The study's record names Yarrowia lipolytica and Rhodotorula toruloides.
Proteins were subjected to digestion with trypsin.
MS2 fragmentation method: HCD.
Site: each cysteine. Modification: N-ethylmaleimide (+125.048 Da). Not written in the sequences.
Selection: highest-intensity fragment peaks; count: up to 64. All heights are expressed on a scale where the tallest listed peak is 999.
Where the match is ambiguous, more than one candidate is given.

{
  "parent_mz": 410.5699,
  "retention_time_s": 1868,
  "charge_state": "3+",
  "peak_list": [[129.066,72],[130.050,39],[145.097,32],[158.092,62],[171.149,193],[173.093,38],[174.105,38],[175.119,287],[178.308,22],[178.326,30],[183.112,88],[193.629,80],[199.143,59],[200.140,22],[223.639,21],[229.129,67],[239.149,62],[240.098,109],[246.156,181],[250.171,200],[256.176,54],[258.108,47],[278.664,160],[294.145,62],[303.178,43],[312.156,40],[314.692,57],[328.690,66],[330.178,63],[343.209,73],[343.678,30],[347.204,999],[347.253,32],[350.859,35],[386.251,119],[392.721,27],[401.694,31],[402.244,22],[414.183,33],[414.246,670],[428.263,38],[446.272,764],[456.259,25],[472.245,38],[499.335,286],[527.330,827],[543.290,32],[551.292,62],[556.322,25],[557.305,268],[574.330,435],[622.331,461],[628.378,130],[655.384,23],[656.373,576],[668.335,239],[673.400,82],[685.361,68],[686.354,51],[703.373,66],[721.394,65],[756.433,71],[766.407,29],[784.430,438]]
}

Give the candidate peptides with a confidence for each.
VRSALEQVTAR
Estimated confidence: 99%

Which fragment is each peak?
145.097 internal-TA-CO; 158.092 y1-NH3; 173.093 internal-TA; 174.105 y3++; 175.119 y1; 223.639 y4++; 229.129 y2-NH3; 239.149 b2-NH3; 240.098 internal-EQ-H2O; 246.156 y2; 256.176 b2; 258.108 internal-EQ; 278.664 y5-H2O++; 328.690 b6++; 330.178 y3-NH3; 343.209 b3; 343.678 y6-NH3++; 347.204 y3; 386.251 a4; 392.721 b7++; 414.246 b4; 428.263 y4-H2O; 446.272 y4; 499.335 a5; 527.330 b5; 556.322 y5-H2O; 557.305 y5-NH3; 574.330 y5; 628.378 a6; 656.373 b6; 685.361 y6-H2O; 703.373 y6; 756.433 a7; 784.430 b7